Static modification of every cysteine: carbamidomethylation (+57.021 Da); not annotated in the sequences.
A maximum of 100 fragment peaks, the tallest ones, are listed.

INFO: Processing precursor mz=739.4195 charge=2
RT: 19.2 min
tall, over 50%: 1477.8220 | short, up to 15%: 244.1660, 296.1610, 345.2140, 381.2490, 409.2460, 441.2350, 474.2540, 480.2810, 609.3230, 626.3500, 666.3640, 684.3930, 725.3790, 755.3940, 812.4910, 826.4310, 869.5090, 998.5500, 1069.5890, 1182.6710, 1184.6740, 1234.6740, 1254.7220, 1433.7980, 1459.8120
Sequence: [-17.0265]-QLALAEGKPIETPK (high, 99%)
Formula: C67H112N16O21
Share of listed intensity explained: 90%
Bonds covered: 10 of 13
Protein's organism: Mus musculus
Stretches of unproven order: Q1-A3, P9-I10
Peaks accounted for: prec 1477.8220, y10 1069.5890, y6 684.3930, y8 869.5090, y9 998.5500, b4 409.2460, b5 480.2810, y11 1182.6710, a4 381.2490, b13^2 666.3640, y7 812.4910, y3 345.2140, b6 609.3230, b3 296.1610, b12 1234.6740, y4 474.2540, y2 244.1660, internal-PIET 441.2350

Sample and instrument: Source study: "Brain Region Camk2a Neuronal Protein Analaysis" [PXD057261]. Sample species: Mus musculus. The sample: extract: BONCAT-labelled protein enrichment (DBCO beads). Digestion enzyme: trypsin. The spectra were recorded on timsTOF Pro.